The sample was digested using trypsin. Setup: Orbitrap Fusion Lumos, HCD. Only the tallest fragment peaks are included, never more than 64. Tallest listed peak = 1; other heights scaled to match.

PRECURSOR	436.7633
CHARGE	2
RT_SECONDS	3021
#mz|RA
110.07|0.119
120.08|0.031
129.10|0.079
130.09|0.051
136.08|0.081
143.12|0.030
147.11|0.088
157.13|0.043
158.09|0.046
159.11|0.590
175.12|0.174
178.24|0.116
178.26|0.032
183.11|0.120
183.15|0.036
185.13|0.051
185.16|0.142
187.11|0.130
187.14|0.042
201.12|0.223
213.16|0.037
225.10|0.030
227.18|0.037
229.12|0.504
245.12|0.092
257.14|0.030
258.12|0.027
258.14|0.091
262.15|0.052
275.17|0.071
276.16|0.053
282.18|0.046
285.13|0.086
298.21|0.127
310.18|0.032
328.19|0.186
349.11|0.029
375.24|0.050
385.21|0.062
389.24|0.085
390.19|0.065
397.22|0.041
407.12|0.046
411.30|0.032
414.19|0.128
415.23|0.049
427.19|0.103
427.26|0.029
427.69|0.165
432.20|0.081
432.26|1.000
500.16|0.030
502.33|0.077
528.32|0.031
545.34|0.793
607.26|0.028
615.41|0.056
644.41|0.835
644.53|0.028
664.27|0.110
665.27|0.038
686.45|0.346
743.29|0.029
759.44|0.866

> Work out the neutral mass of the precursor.
Result 871.512 Da; calc: (m/z − 1.00728) × 2.

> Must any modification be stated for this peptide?
No modifications to list.

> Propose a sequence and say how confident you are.
IDVIGISR
Chance of being right: 0.99

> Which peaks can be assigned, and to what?
175.12 is y1, 262.15 is y2, 375.24 is y3, 432.26 is y4, 545.34 is y5, 644.41 is y6, 759.44 is y7, 229.12 is b2, 328.19 is b3, 158.09 is y1-NH3, 245.12 is y2-NH3, 415.23 is y4-NH3, 528.32 is y5-NH3, 310.18 is b3-H2O, 201.12 is a2, 185.16 is internal VI-CO, 213.16 is internal VI
Probably mixed in: SVALLLEK, 2+, precursor 436.78. Ions: 147.11 is y1, 187.11 is b2, 258.14 is b3, 276.16 is y2, 389.24 is y3, 502.33 is y4, 615.41 is y5, 686.45 is y6